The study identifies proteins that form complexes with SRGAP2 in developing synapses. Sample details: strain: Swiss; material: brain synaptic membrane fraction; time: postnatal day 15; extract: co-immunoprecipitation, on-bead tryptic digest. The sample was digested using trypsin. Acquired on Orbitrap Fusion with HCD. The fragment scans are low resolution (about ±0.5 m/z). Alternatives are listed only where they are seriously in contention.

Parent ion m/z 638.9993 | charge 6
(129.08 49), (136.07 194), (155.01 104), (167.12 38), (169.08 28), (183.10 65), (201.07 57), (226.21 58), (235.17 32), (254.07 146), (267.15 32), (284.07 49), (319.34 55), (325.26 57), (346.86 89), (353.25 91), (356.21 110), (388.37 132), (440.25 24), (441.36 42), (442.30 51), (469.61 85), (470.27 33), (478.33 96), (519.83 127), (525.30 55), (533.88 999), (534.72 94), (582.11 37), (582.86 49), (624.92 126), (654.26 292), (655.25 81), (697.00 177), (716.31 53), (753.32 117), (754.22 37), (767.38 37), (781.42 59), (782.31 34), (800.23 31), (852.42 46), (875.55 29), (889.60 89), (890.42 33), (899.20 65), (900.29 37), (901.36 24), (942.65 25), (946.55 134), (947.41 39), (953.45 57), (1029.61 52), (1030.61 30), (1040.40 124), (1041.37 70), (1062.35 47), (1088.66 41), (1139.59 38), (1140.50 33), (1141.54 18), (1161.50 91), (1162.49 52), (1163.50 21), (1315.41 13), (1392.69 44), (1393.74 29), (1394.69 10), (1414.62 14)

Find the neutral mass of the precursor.
Mass (neutral) 3827.952 Da, computed as (m/z − 1.00728) × 6.

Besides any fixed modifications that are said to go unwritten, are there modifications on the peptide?
No modification to report.

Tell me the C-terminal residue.
Lysine, written K.

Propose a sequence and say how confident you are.
1. IRRPHDYQPLPGMSENPSVYVPGVVSTVVPDSAHK: near certain

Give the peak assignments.
b8++ = 533.88; y6 = 654.26; Imm-Y = 136.07; y14++ = 697.00; b16++ = 946.55; b6++ = 388.37; y10 = 1040.40; y7 = 753.32; b15++ or y26+++ = 889.60; b7++ = 469.61; y6 isotope = 655.25; y10 isotope = 1041.37; b13++ = 781.42; y9 = 953.45; y4 = 442.30; y2 = 284.07; y1-H2O = 129.08; y8 = 852.42; y14 = 1392.69; y11 = 1139.59; y7 isotope = 754.22; y11 isotope = 1140.50; y2-NH3 = 267.15; y14 isotope = 1393.74